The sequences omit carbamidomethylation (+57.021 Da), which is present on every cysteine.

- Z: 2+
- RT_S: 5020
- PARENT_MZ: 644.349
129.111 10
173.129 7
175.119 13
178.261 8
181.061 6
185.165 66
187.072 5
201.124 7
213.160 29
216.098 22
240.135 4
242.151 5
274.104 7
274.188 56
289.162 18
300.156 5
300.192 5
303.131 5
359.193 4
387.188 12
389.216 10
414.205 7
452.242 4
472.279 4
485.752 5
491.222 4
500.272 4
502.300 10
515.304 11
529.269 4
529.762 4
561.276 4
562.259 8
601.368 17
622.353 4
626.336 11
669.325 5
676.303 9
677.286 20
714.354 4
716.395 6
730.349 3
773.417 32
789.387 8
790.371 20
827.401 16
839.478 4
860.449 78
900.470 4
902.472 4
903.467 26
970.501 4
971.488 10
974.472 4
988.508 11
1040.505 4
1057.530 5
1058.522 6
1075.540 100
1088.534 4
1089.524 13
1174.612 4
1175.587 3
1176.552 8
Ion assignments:
y1+ +R 175.119
y2+ +V 274.188
y3+ +D 389.216
y4+ +I 502.300
y5+ +V 601.368
y6+ +D 716.395
y7+ +G 773.417
y8+ +S 860.449
y9+ +Q 988.508
y10+ +S 1075.540
y11+ +V 1174.612
b2+ +LV 213.160
b3+ +S 300.192
y9-H2O+ 970.501
y9-NH3+ 971.488
y9-H2O++ 485.752
y10-H2O+ 1057.530
y10-NH3+ 1058.522
y10-H2O++ 529.269
y10-NH3++ 529.762
b7-H2O+ 669.325
a2+ 185.165
internal SQ 216.098
internal SQS 303.131
Assignment: LVSQSGDVIDVR (prob. 0.99)
PTMs: none
Elemental formula: C54H94N16O20
Share of listed intensity explained: 62%
Backbone bonds with an ion: 11 of 11
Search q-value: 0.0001
Source protein: Hypothetical conserved protein (RHE_CH00623, Q2KCJ7)
Location: 160-171
Order not fixed by the main ion series: none

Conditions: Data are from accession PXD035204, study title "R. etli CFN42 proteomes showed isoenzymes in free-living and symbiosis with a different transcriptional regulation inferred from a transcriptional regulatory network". The sample comes from Rhizobium etli CFN 42. The proteins underwent trypsin digestion. Acquisition details: instrument LTQ, fragmentation HCD.